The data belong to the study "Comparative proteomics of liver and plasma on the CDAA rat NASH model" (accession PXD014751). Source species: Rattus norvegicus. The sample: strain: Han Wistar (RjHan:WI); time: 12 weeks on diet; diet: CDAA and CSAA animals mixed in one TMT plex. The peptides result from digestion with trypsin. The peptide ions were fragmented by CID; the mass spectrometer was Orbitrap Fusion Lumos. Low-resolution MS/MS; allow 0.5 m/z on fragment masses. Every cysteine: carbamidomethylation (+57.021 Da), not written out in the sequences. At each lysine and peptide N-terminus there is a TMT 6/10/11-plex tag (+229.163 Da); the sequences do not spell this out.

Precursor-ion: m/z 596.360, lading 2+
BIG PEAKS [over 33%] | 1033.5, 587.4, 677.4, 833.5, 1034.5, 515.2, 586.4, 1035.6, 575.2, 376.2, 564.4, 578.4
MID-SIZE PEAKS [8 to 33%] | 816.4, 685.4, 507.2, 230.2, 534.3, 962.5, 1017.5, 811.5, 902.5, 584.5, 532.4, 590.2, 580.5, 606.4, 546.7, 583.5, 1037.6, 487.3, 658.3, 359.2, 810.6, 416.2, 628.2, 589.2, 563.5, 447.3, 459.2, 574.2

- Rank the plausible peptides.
  EGVAVMK (confidence 98%)

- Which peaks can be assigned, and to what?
  b1 or y1-NH3 359.2 | y1 376.2 | b2 416.2 | a3 487.3 | y2 507.2 | b3 515.2 | b4 586.4 | parent-H2O^2 587.4 | y3 606.4 | y4 677.4 | b5 685.4 | b6 816.4 | y6 833.5

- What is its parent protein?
  IQ motif containing GTPase activating protein 1 (Iqgap1, A0A8I6AJK7), residues 1747 to 1753 (shared; other genes: 2).

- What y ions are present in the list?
  y1, y2, y3, y4 and y6.